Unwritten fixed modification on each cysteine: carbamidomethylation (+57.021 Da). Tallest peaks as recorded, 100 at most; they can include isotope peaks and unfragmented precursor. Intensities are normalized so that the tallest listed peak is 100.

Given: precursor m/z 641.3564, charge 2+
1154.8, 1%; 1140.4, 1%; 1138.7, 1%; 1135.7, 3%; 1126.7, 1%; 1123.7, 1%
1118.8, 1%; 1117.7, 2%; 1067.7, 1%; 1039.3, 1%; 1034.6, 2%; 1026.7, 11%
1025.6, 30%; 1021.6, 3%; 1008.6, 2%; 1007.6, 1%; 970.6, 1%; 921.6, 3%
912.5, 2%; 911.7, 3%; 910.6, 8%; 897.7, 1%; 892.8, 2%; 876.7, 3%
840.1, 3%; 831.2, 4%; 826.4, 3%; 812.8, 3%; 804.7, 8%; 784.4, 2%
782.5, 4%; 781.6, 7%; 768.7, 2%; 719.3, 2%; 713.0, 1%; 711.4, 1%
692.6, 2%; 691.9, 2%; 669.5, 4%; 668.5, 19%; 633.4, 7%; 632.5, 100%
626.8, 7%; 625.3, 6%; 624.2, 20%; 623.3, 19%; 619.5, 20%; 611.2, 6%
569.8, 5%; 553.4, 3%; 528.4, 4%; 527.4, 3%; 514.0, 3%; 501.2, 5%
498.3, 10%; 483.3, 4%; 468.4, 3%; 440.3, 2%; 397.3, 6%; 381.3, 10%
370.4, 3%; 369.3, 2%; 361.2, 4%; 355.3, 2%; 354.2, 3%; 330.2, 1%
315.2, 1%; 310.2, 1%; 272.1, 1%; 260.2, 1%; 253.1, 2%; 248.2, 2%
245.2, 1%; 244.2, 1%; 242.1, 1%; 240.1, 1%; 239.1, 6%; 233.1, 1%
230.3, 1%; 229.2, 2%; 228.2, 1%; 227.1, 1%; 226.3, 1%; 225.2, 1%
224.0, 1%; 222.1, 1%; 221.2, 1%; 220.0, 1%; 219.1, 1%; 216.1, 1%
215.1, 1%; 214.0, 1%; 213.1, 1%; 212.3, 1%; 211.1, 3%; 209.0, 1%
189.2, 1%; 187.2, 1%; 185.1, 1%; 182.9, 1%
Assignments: 361.2: y3+ | 498.3: y4+ | 668.5: y6+ | 781.6: y7+ | 910.6: y8+ | 1025.6: y9+ | 501.2: b4+ | 784.4: b7+ | 921.6: b8+ | 1135.7: b10+ | 239.1: b2-H2O+ | 354.2: b3-H2O+ | 483.3: b4-H2O+ | 1117.7: b10-H2O+ | 632.5: parent-H2O++ | 669.5: y6+ isotope | 782.5: y7+ isotope | 911.7: y8+ isotope | 1026.7: y9+ isotope | 1118.8: b10-H2O+ isotope
Hits:
* (+42.01)-TLDELGIHLTK, likely, 80%
Observed mass: 1280.698 Da

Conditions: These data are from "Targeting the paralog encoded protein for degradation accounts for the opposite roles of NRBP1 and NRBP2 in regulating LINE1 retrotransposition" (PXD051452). Organism(s): Homo sapiens. The enzyme used for digestion was trypsin. Fragment tolerance: 0.5 m/z.